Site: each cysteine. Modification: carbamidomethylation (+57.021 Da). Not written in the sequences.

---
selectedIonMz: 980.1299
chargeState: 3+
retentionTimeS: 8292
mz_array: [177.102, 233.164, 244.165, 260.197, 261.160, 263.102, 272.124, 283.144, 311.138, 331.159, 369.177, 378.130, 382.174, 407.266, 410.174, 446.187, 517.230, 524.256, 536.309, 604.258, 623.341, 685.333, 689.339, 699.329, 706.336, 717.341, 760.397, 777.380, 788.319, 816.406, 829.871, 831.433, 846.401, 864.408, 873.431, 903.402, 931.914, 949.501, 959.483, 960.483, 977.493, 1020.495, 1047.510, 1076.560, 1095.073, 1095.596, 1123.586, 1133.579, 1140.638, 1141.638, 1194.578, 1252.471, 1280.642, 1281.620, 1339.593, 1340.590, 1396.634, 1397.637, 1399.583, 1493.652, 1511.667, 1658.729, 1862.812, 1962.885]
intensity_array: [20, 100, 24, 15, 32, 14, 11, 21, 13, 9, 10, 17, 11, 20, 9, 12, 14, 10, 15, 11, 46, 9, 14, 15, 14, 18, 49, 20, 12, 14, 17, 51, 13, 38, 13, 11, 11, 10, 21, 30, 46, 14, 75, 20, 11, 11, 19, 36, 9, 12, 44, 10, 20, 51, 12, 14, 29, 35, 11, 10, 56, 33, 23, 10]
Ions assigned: 233.164 (a2), 260.197 (y2), 261.160 (b2), 263.102 (internal FD), 331.159 (internal SDK), 378.130 (internal FDD), 407.266 (y3), 446.187 (internal SDKD), 524.256 (y9++), 536.309 (y4), 623.341 (y5), 706.336 (b6), 760.397 (y6), 777.380 (b7), 829.871 (y14++), 831.433 (y7), 846.401 (b8-H2O), 864.408 (b8), 903.402 (y15++), 931.914 (y16++), 949.501 (a9), 959.483 (b9-H2O), 960.483 (y8), 977.493 (b9), 1047.510 (y9), 1076.560 (b10), 1133.579 (b11), 1194.578 (y10), 1280.642 (b12), 1281.620 (y11), 1339.593 (y24++), 1396.634 (y12), 1397.637 (y12 iso1), 1493.652 (y13-H2O), 1511.667 (y13), 1658.729 (y14), 1862.812 (y16)
Ranked matches: {"FISDKDASIVGFFDDSFSEAHSEFLK": "99%"}
Formula: C135H192N30O44; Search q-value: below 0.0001; Taxon: Homo sapiens; Observed mass: 2937.368 Da; Residues the ladder does not order: F1-I2, S3-D6, L25-K26

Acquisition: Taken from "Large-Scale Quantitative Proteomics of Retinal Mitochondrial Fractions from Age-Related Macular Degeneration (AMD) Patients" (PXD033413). The sample derives from Homo sapiens. Experimental condition: material: retinal pigment epithelium, organelle-enriched fraction; clinical group: early AMD (Minnesota Grading System stage 2). Digested with trypsin. Instrument = Orbitrap Fusion Lumos.